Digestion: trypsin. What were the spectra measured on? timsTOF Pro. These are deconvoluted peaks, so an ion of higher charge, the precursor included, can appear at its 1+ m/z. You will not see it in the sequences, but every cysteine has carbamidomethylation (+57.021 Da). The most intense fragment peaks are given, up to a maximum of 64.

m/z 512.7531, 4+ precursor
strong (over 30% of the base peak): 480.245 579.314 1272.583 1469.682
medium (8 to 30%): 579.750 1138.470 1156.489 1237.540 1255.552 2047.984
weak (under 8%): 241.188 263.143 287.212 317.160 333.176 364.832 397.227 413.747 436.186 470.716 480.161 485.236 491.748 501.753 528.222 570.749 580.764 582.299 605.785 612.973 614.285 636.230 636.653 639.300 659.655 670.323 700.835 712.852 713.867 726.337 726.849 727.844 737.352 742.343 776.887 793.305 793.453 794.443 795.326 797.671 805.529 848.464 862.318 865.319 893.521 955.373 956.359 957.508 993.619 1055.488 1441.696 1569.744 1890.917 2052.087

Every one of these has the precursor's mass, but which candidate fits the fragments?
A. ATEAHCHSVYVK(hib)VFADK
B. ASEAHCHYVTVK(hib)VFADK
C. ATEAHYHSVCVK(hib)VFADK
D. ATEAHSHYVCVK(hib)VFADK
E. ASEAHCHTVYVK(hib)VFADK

Final answer: B, ASEAHCHYVTVK(hib)VFADK. Matched b and y ions stand at 9 for A, 13 for B, 9 for C, 9 for D and 11 for E.

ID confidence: fairly high
What each peak is: [(333.176, "y3"), (397.227, "y6^2"), (480.245, "y4"), (528.222, "b9^2"), (579.314, "y5"), (659.655, "y16^3"), (726.337, "b12-H2O^2"), (776.887, "y12^2"), (793.305, "b7"), (793.453, "y6"), (956.359, "b8"), (1138.470, "b10-H2O"), (1156.489, "b10"), (1237.540, "b11-H2O"), (1255.552, "b11"), (1441.696, "a12"), (1469.682, "b12"), (2047.984, "precursor")]